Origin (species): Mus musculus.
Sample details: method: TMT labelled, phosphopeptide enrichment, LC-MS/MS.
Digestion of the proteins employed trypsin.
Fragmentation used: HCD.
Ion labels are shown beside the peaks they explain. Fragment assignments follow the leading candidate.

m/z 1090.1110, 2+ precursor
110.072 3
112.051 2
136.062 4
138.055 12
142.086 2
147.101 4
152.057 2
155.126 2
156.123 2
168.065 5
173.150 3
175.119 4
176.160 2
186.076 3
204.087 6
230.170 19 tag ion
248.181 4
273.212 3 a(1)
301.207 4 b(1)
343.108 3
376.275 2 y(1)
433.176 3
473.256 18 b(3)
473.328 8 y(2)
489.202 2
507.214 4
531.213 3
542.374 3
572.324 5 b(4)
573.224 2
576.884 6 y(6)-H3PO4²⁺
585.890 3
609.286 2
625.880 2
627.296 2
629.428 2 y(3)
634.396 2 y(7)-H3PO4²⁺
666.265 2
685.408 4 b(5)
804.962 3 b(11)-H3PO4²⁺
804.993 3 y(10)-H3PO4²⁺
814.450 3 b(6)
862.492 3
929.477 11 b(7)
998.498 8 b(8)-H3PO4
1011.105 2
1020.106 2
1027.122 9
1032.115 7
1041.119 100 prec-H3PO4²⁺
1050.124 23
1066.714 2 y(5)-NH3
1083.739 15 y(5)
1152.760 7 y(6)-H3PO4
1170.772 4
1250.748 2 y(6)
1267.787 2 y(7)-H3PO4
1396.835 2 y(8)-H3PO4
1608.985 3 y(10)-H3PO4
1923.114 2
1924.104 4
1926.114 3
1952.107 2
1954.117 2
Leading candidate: [+229.1629]-AGDVLEDS[+79.9663]PK[+229.1629]RPK[+229.1629] [confident]
Chemical formula: C84[13C]12H163N21[15N]3O30P
Monoisotopic mass: 2178.2018 Da
Precursor mass error: +2.6 ppm
Matched intensity: 61%
Bonds covered: 10 of 12
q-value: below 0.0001
Protein: Hepatoma-derived growth factor (Hdgf, P51859)
Precursor neutral mass: 2178.207 Da
Order not shown by the fragments: G2-D3, P9-K10